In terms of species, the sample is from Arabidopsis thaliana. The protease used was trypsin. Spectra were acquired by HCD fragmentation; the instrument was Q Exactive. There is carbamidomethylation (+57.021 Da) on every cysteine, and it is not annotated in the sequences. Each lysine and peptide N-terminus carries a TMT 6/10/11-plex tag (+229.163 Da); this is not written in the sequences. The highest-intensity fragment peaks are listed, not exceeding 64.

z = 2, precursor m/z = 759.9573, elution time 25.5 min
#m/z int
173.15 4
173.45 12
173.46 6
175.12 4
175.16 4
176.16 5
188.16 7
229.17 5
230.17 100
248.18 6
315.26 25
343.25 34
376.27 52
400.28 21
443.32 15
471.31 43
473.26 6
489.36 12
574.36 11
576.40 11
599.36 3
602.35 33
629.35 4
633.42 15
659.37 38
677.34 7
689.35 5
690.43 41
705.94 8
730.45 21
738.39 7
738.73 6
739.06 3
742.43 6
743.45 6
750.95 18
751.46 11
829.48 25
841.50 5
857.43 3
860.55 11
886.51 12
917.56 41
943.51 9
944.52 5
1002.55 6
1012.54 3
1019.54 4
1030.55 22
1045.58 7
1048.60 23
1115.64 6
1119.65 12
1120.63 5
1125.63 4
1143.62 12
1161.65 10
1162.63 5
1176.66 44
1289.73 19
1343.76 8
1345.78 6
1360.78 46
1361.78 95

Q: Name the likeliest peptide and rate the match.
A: LGAMGVAGGSIK
Certainty: 99%

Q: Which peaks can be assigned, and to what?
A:
cleaved tag 230.17
a1 315.26
b1 343.25
y1 376.27
b2 400.28
a3 443.32
b3 471.31
y2 489.36
y3 576.40
b4 602.35
y4 633.42
b5 659.37
y5 690.43
prec-H2O 2+ 750.95
b7 829.48
y7 860.55
b8 886.51
y8 917.56
a10 1002.55
b10-H2O 1012.54
b10 1030.55
y9 1048.60
b11-H2O 1125.63
y11 1176.66

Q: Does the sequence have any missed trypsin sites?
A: None were missed.

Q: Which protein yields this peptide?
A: Acyl-coenzyme A oxidase 4, peroxisomal (ACX4, Q96329), residues 95 to 106; it is shared, with other genes numbering 2.